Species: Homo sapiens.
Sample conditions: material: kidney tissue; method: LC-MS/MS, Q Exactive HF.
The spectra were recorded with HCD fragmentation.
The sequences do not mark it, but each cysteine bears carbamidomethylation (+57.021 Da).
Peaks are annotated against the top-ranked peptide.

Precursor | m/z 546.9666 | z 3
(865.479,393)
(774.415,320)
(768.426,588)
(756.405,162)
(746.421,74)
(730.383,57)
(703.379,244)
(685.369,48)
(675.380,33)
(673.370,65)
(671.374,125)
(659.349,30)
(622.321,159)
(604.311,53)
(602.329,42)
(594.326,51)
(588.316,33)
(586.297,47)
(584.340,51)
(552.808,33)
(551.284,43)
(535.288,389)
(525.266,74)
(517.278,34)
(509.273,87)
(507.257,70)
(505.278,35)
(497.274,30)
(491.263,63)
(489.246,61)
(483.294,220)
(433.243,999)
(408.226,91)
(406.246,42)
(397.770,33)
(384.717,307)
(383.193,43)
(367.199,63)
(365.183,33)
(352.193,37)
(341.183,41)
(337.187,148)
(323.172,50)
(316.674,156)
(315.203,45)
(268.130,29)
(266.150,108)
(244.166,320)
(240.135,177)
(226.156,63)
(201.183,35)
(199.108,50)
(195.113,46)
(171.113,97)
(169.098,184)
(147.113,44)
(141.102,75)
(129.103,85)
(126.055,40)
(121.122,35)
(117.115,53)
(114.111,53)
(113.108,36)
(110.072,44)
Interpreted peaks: {"147.113": "y1", "244.166": "y2", "315.203": "y3", "483.294": "y5", "584.340": "y6", "671.374": "y7", "768.426": "y8", "384.717": "y8++", "865.479": "y9", "433.243": "y9++", "552.808": "y12++", "199.108": "b2", "367.199": "b4", "535.288": "b6", "703.379": "b8", "774.415": "b9", "129.103": "y1-H2O", "226.156": "y2-H2O", "517.278": "b6-H2O", "685.369": "b8-H2O", "756.405": "b9-H2O", "171.113": "a2", "675.380": "a8", "746.421": "a9", "141.102": "internal PA-CO", "169.098": "internal PA", "195.113": "internal PP", "240.135": "internal APA", "266.150": "internal PPA", "337.187": "internal PAPA", "341.183": "internal TPAA", "383.193": "internal PPST", "408.226": "internal PAPAA", "505.278": "internal PAPAPA", "525.266": "internal PSTPAA", "551.284": "internal PPSTPA"}
Best hit: TPPAPAPAAPPSTPAAPK [secure, 99%]
PTMs: none
Formula: C75H119N19O22
Intensity explained: 79%
Precursor neutral mass: 1637.878 Da
Order not fixed by the main ion series: T1-P2, P3-A4, P5-A6, P7-A8, P14-A15